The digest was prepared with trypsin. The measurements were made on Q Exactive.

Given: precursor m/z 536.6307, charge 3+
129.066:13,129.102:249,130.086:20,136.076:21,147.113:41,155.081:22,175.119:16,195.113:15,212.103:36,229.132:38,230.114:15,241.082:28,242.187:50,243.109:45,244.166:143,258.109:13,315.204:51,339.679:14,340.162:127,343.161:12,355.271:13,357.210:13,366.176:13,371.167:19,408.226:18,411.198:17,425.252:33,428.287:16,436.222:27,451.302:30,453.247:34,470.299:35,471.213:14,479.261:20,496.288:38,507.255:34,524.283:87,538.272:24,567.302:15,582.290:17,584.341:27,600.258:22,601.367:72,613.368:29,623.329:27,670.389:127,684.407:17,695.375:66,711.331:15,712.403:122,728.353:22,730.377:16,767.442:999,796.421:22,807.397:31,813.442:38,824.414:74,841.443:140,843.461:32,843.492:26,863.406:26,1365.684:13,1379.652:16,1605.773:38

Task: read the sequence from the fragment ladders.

In neutral form, the 3+ precursor at m/z 536.6307 has a mass of 1606.870 Da.

y fragments, read from the C-terminus, starting with one water and one proton (19.018):
y1 147.113: +128.095 = K
y2 244.166: +97.053 = P
y3 315.204: +71.038 = A
y4 428.287: +113.083 = L/I
y6 613.368: +185.081 = tentatively A + N, or G + Q, order unknown
y7 670.389: +57.021 = G
y8 767.442: +97.053 = P
From: last y ion; to: whole peptide (MH+); difference: 840.44 = a gap, not read here

The b series is read from the N-terminus and starts from a proton (1.007):
b2 242.187: +241.180 = tentatively K + L/I, order unknown
b3 355.271: +113.084 = L/I
b4 470.299: +115.028 = D
b5 584.341: +114.042 = N
b6 712.403: +128.062 = Q
b7 841.443: +129.040 = E

What the steps support is <241.180>LDNQEPG<185.081>LAPK; they leave the rest open. Each L may be isoleucine.

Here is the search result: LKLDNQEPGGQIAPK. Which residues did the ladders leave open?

LK weighs 241.179, for the gap of 241.180.
GQ weighs 185.080, for the gap of 185.081.
Its calculated mass is 1606.868 Da, and the precursor gives 1606.870.

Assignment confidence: high
Peak identities: [(129.102, "y1-H2O"), (130.086, "y1-NH3"), (147.113, "y1"), (155.081, "PG internal"), (212.103, "PGG internal"), (230.114, "QE-CO internal"), (242.187, "b2"), (243.109, "NQ internal"), (244.166, "y2"), (258.109, "QE internal"), (315.204, "y3"), (340.162, "PGGQ internal"), (343.161, "LDN internal"), (355.271, "b3"), (428.287, "y4"), (453.247, "PGGQI internal"), (470.299, "b4"), (524.283, "PGGQIA internal"), (582.290, "b11-NH3++"), (584.341, "b5"), (613.368, "y6"), (670.389, "y7"), (684.407, "a6"), (695.375, "b6-NH3"), (712.403, "b6"), (767.442, "y8"), (813.442, "a7"), (824.414, "b7-NH3"), (841.443, "b7")]